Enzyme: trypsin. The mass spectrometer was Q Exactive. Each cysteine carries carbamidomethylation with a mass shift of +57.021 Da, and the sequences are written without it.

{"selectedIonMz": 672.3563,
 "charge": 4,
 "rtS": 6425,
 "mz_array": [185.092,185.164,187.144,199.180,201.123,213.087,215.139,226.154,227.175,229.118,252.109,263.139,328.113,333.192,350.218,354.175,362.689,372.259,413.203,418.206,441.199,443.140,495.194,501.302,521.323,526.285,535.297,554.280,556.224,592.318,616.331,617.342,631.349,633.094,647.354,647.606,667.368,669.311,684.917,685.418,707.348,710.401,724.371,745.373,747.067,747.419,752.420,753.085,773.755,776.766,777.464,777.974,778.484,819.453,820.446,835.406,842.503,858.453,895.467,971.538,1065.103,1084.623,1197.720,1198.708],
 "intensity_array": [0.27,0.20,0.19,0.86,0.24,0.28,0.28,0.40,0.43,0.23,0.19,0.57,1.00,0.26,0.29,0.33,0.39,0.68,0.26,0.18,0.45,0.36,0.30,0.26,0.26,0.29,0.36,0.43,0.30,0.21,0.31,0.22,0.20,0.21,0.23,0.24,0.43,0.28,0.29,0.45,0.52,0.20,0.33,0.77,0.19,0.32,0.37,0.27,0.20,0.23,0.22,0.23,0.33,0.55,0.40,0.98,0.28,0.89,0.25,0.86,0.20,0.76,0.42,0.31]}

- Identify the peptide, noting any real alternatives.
  VLHNAGDQVDPDDLLLLIEDEPKK
Match probability: 0.99

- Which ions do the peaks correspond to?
  m/z 328.113: internal DPD
m/z 835.406: b8
m/z 858.453: y7
m/z 971.538: y8
m/z 745.373: y6
m/z 1084.623: y9
m/z 372.259: y3
m/z 819.453: y14++
m/z 707.348: b7
m/z 441.199: internal PDDL
m/z 554.280: internal PDDLL
m/z 667.368: internal PDDLLL
m/z 1197.720: y10
m/z 443.140: internal DPDD
m/z 535.297: b5
m/z 354.175: b7++
m/z 616.331: y5
m/z 350.218: b3
m/z 501.302: y4
m/z 592.318: b6
m/z 185.164: a2
m/z 418.206: b8++

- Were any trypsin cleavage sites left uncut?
  Number missed: 1, directly after K23.

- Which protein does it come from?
  Pyruvate carboxylase (PANT1444_LOCUS3709, A0A7S0HFK9), residues 1186 to 1209; the same sequence is also encoded elsewhere (other genes: 2).

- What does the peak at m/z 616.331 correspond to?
  The ion y5 accounts for m/z 616.331: the last 5 residues (DEPKK), charge 1+.